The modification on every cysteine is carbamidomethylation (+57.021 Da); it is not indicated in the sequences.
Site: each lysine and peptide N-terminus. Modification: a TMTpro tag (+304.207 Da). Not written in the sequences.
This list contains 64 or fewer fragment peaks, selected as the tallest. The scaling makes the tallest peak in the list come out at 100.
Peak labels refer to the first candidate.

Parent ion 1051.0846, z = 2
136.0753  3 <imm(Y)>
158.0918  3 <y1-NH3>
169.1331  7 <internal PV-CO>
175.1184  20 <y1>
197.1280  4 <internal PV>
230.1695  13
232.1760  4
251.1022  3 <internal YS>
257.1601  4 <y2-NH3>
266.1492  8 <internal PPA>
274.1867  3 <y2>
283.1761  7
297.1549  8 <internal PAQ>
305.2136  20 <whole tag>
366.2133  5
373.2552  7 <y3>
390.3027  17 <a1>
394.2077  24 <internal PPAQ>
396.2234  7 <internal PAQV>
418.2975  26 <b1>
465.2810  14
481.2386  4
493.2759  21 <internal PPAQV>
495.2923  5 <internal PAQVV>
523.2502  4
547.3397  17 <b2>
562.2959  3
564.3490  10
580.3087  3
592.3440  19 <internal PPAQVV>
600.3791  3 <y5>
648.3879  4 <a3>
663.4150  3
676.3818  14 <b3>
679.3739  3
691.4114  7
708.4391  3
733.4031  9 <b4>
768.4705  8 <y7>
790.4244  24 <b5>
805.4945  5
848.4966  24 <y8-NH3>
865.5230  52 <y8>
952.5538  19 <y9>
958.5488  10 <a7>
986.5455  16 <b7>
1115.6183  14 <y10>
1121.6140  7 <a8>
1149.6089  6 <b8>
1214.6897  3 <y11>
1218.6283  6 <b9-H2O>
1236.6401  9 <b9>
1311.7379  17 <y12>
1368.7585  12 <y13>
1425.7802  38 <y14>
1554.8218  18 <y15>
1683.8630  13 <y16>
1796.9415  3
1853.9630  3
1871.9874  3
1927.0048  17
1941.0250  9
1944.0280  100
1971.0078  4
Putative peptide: LEEGGPVYSPPAQVVVR (0.99)
Modifications: only the fixed ones; Error: +0.3 ppm; Share of listed intensity explained: 71%; Cleavages seen: 14 of 16; Organism: Mus musculus; Order not fixed by the main ion series: P11-A12, Q13-V14

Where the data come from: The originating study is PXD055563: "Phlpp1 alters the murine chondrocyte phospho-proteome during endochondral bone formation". In terms of species, the sample is from Mus musculus. Sample details: material: chondrocytes; extract: total protein (unenriched); fraction: 10. The sample was digested using trypsin. Data acquired on Orbitrap Fusion Lumos.